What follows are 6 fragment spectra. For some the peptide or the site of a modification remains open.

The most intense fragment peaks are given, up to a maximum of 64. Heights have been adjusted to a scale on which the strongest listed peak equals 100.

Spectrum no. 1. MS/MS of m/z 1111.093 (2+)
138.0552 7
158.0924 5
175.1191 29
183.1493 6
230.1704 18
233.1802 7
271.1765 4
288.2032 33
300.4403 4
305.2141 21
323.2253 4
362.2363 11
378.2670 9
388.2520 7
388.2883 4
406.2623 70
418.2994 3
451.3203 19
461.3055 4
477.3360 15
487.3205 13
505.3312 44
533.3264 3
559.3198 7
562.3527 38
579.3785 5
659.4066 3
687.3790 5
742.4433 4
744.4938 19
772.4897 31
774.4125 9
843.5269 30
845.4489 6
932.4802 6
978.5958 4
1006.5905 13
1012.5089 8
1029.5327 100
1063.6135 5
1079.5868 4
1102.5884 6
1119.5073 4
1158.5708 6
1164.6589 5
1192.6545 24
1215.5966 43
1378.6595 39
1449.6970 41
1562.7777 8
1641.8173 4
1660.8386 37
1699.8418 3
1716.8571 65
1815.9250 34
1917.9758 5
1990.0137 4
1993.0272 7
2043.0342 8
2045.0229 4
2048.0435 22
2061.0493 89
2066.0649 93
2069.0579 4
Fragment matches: 1029.5327 -> y10+; 406.2623 -> b1+; 1716.8571 -> y17+; 505.3312 -> b2+; 1215.5966 -> y12+; 1449.6970 -> y14+; 1378.6595 -> y13+; 562.3527 -> b3+; 1815.9250 -> y18+; 288.2032 -> y2+; 772.4897 -> b5+; 843.5269 -> b6+; 175.1191 -> y1+; 1192.6545 -> b9+; 305.2141 -> whole tag; 744.4938 -> a5+; 477.3360 -> a2+; 1006.5905 -> b7+; 487.3205 -> b2-H2O+; 378.2670 -> a1+; 774.4125 -> y7+; 1562.7777 -> y15+; 1012.5089 -> y10-NH3+; 559.3198 -> y5+; 932.4802 -> y9+; 1158.5708 -> y11+; 1102.5884 -> prec-NH3++; 845.4489 -> y8+; 1063.6135 -> b8+; 158.0924 -> y1-NH3+; 687.3790 -> y6+; 1164.6589 -> a9+; 978.5958 -> a7+; 1641.8173 -> y16-H2O+; 271.1765 -> y2-NH3+; 659.4066 -> b4+; 1699.8418 -> y17-NH3+
Top hit: [TMTpro]-TVGPIAYGEPSASQAAELR - almost certain
Calculated mass: 2220.1711 Da | Backbone bonds with an ion: 16 of 18 | Protein match: ADP-ribose glycohydrolase MACROD1 (MACROD1, Q9BQ69)

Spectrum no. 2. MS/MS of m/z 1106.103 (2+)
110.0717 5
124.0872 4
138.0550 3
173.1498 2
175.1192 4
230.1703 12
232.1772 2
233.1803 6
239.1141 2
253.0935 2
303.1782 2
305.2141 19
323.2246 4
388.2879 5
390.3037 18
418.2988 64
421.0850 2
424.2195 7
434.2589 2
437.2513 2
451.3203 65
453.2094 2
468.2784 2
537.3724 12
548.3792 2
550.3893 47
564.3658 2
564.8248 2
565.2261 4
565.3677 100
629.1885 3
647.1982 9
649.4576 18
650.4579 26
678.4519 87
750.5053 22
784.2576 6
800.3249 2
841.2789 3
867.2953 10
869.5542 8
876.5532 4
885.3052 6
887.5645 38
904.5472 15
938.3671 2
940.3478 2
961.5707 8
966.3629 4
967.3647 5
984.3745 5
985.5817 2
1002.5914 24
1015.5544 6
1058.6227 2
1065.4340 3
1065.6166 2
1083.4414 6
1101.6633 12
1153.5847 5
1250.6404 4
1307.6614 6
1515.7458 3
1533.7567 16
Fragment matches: 565.3677 -> b2+; 678.4519 -> b3+; 451.3203 -> y1+; 418.2988 -> b1+; 550.3893 -> y2+; 887.5645 -> y5+; 650.4579 -> a3+; 1002.5914 -> y6+; 750.5053 -> y4+; 305.2141 -> whole tag; 390.3037 -> a1+; 649.4576 -> y3+; 1533.7567 -> y11+; 904.5472 -> b5+; 537.3724 -> a2+; 647.1982 -> internal-PEGPC[Trioxidation]D; 961.5707 -> b6+; 869.5542 -> y5-H2O+; 1307.6614 -> y9+; 1153.5847 -> y7+; 110.0717 -> Imm-H; 876.5532 -> a5+; 1250.6404 -> y8+; 1515.7458 -> y11-H2O+; 1058.6227 -> b7+; 453.2094 -> internal-DHTV; 253.0935 -> internal-DH; 437.2513 -> internal-HTVV; 239.1141 -> internal-HT
Top hit: [TMTpro]-LFLPEGPC[Trioxidation]DHTVVK[TMTpro] - highly likely
Calculated mass: 2210.1902 Da | Backbone bonds with an ion: 12 of 13 | Protein match: Superkiller complex protein 2 (SKIC2, Q15477)

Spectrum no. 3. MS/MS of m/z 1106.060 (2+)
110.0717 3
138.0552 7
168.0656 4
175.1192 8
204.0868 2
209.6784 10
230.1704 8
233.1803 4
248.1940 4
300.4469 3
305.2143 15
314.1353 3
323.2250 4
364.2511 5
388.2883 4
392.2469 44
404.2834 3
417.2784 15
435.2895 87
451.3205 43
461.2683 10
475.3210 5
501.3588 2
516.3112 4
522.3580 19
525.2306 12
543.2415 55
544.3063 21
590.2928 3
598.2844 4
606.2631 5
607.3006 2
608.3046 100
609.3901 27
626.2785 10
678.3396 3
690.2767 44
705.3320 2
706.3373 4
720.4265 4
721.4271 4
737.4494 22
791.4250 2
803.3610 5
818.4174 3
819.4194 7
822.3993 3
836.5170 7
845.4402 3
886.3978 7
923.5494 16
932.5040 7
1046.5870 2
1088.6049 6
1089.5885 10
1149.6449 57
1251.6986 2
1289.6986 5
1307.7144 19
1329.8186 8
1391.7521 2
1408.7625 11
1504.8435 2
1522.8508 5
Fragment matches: 1149.6449 -> y8+; 543.2415 -> b2+; 690.2767 -> b3+; 392.2469 -> b1+; 451.3205 -> y1+; 609.3901 -> y3+; 737.4494 -> y4+; 1307.7144 -> y10+; 522.3580 -> y2+; 923.5494 -> y6+; 305.2143 -> whole tag; 525.2306 -> b2-H2O+; 1408.7625 -> y11+; 626.2785 -> b3-CH4SO+; 836.5170 -> y5+; 886.3978 -> b5-H2O+; 364.2511 -> a1+; 1289.6986 -> y10-H2O+; 803.3610 -> b4+; 720.4265 -> y4-NH3+; 314.1353 -> internal-PES
Top hit: [TMTpro]-SC[Trioxidation]M[Oxidation]LTGTPESVQSAK[TMTpro] - highly likely
Calculated mass: 2210.1056 Da | Backbone bonds with an ion: 12 of 14 | Protein match: Far upstream element-binding protein 1 (FUBP1, Q96AE4)

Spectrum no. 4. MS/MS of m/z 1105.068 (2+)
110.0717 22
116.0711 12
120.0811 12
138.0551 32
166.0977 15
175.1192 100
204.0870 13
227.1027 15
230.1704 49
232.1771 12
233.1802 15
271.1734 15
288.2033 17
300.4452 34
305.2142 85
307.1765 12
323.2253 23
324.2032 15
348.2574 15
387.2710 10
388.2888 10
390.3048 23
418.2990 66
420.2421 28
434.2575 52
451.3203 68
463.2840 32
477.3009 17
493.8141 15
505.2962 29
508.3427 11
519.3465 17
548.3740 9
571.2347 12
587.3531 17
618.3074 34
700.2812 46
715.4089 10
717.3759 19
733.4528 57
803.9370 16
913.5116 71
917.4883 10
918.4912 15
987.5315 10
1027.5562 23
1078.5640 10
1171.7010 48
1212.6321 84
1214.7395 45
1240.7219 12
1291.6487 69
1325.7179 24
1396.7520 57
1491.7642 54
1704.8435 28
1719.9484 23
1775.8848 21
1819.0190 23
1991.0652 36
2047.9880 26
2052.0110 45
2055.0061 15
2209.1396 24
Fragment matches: 175.1192 -> y1+; 305.2142 -> whole tag; 1291.6487 -> y11+; 1491.7642 -> y13+; 434.2575 -> b1+; 505.2962 -> b2+; 717.3759 -> b4+; 477.3009 -> a2+; 288.2033 -> y2+; 918.4912 -> y8+; 271.1734 -> y2-NH3+; 120.0811 -> Imm-F; 917.4883 -> b6+
Top hit: [TMTpro]-EAPDSLPEFTVQMGNLR with an M+1 precursor - highly likely
Calculated mass: 2207.1217 Da | Backbone bonds with an ion: 7 of 16 | Protein match: Plexin-B1 (PLXNB1, O43157)

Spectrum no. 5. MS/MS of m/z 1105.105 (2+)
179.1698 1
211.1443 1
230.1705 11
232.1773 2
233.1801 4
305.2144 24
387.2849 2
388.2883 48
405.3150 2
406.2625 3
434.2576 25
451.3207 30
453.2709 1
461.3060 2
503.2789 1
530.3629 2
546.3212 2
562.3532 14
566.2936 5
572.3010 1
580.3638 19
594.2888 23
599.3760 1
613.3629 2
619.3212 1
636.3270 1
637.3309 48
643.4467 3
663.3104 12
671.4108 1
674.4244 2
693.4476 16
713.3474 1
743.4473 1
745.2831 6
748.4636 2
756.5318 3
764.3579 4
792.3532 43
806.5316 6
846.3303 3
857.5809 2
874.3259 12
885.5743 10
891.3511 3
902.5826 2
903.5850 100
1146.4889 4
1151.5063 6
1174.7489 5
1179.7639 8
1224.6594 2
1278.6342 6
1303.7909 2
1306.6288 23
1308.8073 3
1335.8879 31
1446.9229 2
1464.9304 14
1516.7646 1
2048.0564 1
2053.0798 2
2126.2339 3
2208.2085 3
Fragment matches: 903.5850 -> y5+; 1335.8879 -> y6+; 451.3207 -> y1+; 434.2576 -> b1+; 305.2144 -> whole tag; 594.2888 -> b2+; 1306.6288 -> b5+; 580.3638 -> y2+; 693.4476 -> y3+; 1464.9304 -> y7+; 562.3532 -> y2-H2O+; 874.3259 -> b4+; 885.5743 -> y5-H2O+; 745.2831 -> b3+; 1278.6342 -> a5+; 806.5316 -> y4+; 566.2936 -> a2+; 846.3303 -> a4+; 643.4467 -> internal-K[TMTpro]PL; 406.2625 -> a1+; 756.5318 -> internal-K[TMTpro]PLL; 1446.9229 -> y7-H2O+; 530.3629 -> internal-K[TMTpro]P; 1516.7646 -> b7+; 211.1443 -> internal-PL; 713.3474 -> internal-C[Trioxidation]EK[TMTpro]; 453.2709 -> internal-PLLE
Top hit: [TMTpro]-EC[Carbamidomethyl]C[Trioxidation]EK[TMTpro]PLLEK[TMTpro] - highly likely
Calculated mass: 2208.1952 Da | Backbone bonds with an ion: 9 of 9 | Protein match: Albumin (ALB, P02768)

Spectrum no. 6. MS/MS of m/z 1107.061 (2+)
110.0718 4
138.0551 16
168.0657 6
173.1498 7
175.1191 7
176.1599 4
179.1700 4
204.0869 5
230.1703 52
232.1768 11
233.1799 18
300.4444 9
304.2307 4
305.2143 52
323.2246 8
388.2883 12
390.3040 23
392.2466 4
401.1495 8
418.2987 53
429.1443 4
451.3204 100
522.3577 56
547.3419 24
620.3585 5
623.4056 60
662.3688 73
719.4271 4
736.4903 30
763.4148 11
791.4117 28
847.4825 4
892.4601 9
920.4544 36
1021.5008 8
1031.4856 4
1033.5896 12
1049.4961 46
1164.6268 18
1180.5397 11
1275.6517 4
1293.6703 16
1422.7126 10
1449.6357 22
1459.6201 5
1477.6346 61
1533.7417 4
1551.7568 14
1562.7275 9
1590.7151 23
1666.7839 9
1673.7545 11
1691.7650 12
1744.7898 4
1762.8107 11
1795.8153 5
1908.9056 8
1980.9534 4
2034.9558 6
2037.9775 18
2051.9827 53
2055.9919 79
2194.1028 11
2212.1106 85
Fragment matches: 451.3204 -> y1+; 662.3688 -> b3+; 1477.6346 -> b10+; 623.4056 -> y3+; 522.3577 -> y2+; 418.2987 -> b1+; 305.2143 -> whole tag; 1049.4961 -> b6+; 920.4544 -> b5+; 736.4903 -> y4+; 791.4117 -> b4+; 547.3419 -> b2+; 390.3040 -> a1+; 1590.7151 -> b11+; 1449.6357 -> a10+; 1164.6268 -> y8+; 1293.6703 -> y9+; 1551.7568 -> y11+; 1033.5896 -> y7+; 1691.7650 -> b12+; 1762.8107 -> b13+; 1673.7545 -> b12-H2O+; 763.4148 -> a4+; 1180.5397 -> b7+; 1422.7126 -> y10+; 1562.7275 -> a11+; 1666.7839 -> y12+; 892.4601 -> a5+; 1021.5008 -> a6+; 1795.8153 -> y13+; 1459.6201 -> b10-H2O+; 1533.7417 -> y11-H2O+; 429.1443 -> internal-EMN[Ammonia-loss]A; 1744.7898 -> b13-H2O+; 1031.4856 -> b6-H2O+; 1275.6517 -> y9-H2O+
Top hit: [TMTpro]-LEDEEEMN[Ammonia-loss]AELTAK[TMTpro] - more likely than not

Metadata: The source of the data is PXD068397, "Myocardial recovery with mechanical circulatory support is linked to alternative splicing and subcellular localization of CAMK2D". Organism of origin: Homo sapiens. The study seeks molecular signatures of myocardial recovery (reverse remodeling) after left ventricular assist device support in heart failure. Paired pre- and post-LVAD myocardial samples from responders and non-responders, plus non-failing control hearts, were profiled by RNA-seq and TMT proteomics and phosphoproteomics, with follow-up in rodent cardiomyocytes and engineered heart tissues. The protease used was trypsin. Acquisition instrument: Q Exactive HF-X. These are deconvoluted peaks, so an ion of higher charge, the precursor included, can appear at its 1+ m/z.